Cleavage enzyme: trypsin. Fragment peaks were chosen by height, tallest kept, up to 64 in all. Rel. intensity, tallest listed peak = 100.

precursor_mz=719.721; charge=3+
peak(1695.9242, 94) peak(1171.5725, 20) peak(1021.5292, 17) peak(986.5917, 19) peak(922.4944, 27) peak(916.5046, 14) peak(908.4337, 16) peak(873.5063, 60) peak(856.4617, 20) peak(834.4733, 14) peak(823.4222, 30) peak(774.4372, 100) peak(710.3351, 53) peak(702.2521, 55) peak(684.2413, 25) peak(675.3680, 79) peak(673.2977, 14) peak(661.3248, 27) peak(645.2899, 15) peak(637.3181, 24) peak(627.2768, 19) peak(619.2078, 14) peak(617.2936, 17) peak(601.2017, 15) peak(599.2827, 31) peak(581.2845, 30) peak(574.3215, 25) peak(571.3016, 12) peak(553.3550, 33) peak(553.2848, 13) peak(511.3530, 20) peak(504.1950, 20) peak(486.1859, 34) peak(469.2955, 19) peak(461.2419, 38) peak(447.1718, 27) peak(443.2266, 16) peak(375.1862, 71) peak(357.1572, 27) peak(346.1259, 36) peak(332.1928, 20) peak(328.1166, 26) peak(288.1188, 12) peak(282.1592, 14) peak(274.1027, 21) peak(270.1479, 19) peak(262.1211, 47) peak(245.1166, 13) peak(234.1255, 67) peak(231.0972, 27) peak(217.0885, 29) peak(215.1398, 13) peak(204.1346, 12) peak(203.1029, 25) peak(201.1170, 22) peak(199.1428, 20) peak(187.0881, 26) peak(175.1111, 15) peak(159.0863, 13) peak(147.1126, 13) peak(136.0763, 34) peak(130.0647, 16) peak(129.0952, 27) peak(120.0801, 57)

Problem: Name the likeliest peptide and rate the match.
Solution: NFLSPPSIGEEIVVTIEQGK 99%

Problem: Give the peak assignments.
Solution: imm F = 120.0801 | y1+ = 147.1126 | y2+ = 204.1346 | a2+ = 234.1255 | b2+ = 262.1211 | y3+ = 332.1928 | y4-H2O+ = 443.2266 | y4+ = 461.2419 | y5+ = 574.3215 | y6+ = 675.3680 | y7+ = 774.4372 | b8+ = 856.4617 | y8+ = 873.5063 | y9+ = 986.5917 | b11+ = 1171.5725 | y16+ = 1695.9242

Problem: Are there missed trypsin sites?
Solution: None present.